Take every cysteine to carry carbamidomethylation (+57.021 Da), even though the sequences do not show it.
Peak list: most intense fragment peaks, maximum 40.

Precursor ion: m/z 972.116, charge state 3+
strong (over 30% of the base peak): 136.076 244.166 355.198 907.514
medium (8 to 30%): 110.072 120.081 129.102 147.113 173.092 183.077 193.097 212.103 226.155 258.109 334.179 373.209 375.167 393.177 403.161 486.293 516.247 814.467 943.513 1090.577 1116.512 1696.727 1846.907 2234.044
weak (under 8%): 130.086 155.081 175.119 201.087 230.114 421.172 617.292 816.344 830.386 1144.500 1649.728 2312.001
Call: EAGYLM(ox)PAHHGQGSDEQFEGATVIEPK
Certainty: fairly confident
Theoretical neutral mass: 2913.3239 Da
Intensity explained: 73%
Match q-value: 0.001
Fragment matches: {"147.113": "y1+", "244.166": "y2+", "373.209": "y3+", "486.293": "y4+", "814.467": "y8+", "943.513": "y9+", "1090.577": "y10+", "2234.044": "y21+", "201.087": "b2+", "258.109": "b3+", "421.172": "b4+", "129.102": "y1-H2O+", "130.086": "y1-NH3+", "226.155": "y2-H2O+", "355.198": "y3-H2O+", "183.077": "b2-H2O+", "403.161": "b4-H2O+", "516.247": "b5-H2O+", "617.292": "b6-CH4SO+", "173.092": "a2+", "230.114": "a3+", "393.177": "a4+", "334.179": "internal GYL", "110.072": "Imm-H", "120.081": "Imm-F", "136.076": "Imm-Y"}

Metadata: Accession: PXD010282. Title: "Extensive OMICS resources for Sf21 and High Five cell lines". The study's record names Spodoptera frugiperda and Trichoplusia ni. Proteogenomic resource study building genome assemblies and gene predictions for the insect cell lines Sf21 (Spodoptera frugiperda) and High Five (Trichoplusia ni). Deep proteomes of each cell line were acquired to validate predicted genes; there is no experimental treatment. Sample details: strain: Sf21; material: cells; extract: tryptic peptides, high pH reversed-phase prefractionated; method: MaxQuant Andromeda peak list, HCD FTMS. Digestion was done with trypsin. Fragments with a clear isotope pattern were recalculated as singly charged ions.